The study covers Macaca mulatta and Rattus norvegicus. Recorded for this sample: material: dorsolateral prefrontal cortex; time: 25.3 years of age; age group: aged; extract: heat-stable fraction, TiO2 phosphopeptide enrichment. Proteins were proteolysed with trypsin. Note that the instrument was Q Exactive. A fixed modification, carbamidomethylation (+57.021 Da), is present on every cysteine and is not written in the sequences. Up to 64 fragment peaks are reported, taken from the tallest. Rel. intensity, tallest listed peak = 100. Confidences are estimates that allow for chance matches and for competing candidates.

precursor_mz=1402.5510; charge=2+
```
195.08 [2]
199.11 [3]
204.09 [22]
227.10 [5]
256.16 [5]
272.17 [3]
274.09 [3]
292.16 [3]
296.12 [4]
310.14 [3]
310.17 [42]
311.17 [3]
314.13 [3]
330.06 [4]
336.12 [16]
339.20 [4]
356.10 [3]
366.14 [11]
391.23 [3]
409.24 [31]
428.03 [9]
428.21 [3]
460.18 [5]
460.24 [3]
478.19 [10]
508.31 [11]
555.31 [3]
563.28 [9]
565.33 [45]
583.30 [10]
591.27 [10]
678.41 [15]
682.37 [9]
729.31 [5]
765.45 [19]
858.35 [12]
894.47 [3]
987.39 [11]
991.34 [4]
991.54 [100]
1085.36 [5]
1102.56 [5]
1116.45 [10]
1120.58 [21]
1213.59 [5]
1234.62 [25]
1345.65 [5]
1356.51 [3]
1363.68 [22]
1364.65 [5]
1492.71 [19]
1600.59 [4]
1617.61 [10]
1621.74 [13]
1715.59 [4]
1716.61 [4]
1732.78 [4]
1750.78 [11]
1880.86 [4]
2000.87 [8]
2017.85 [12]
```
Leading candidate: AAYGDLS[Phospho]S[Phospho]EEEEENEPESLGVVYK - 0.90
Calculated mass: 2803.1038 Da
Precursor mass error: -5.8 ppm
Matched intensity: 68%
Protein match: RING finger protein 113A (RNF113A, F6V216)
Organism: Macaca mulatta
Measured neutral mass: 2803.087 Da
Fragment ions:
ion	m/z
EP-CO internal	199.11
EP internal	227.10
GVV internal	256.16
y2-H2O	292.16
PES-H2O internal	296.12
y2	310.17
PES internal	314.13
YGD internal	336.12
y3	409.24
b5-H2O	460.18
b5	478.19
y4	508.31
a6	563.28
y5	565.33
PESLGV internal	583.30
b6	591.27
y6	678.41
y7	765.45
y9	991.54
y10-H2O	1102.56
y10	1120.58
y11	1234.62
y12-H2O	1345.65
y13	1492.71
y14	1621.74
b15-H3PO4	1715.59
y15-H2O	1732.78
y15	1750.78